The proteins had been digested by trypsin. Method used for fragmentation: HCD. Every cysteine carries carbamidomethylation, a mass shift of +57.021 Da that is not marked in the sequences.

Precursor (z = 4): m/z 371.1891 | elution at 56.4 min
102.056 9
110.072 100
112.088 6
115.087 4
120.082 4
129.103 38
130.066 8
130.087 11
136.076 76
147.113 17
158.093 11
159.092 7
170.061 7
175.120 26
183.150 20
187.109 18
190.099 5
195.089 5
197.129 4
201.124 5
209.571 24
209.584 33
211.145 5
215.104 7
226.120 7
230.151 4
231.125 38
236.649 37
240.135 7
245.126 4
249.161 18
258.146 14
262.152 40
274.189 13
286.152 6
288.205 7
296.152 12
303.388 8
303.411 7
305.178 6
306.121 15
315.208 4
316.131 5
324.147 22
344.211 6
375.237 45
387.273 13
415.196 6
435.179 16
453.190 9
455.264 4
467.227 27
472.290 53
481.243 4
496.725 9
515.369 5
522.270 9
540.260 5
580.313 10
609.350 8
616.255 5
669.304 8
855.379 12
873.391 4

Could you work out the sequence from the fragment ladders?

Charge 4+ and m/z 371.1891 put the neutral mass of the precursor at 1480.727 Da.

y series, reading in from the C-terminus, initial value water plus a proton (19.018):
y1 175.120: +156.102 = R
y2 262.152: +87.032 = S
y3 375.237: +113.085 = L/I
y4 472.290: +97.053 = P
y5 609.350: +137.060 = H
Delta (MH+ - last y): 872.38 = residues not identified by this step

b ions in order from the N-terminus, measured from a proton (1.007):
b2 324.147: +323.140 = a gap, perhaps H + W
b3 453.190: +129.043 = E
b4 616.255: +163.065 = Y
b6 873.391: +257.136 = a gap, perhaps A + W, or E + K, or R + T

Partial sequence: <323.140>EY<257.136>HPLSR. L is written for L/I.

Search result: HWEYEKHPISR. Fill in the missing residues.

HW accounts for the 323.140 gap (calc. 323.138).
EK accounts for the 257.136 gap (calc. 257.138).
Whole peptide: calculated 1480.721 Da, measured 1480.727.

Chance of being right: 99%
Ions assigned: imm. E 102.056; imm. H 110.072; imm. R-NH3 112.088; imm. Y 136.076; y1-NH3+ 158.093; imm. W 159.092; y1+ 175.120; internal PI-CO 183.150; internal IS 201.124; internal PI 211.145; y4++ 236.649; y2-NH3+ 245.126; y8++++ 258.146; y2+ 262.152; a2+ 296.152; y5++ 305.178; internal WE 316.131; b2+ 324.147; y3+ 375.237; b3-H2O+ 435.179; b3+ 453.190; y4-NH3+ 455.264; y4+ 472.290; b7-H2O++ 496.725; y5+ 609.350; b4+ 616.255; b6-H2O+ 855.379; b6+ 873.391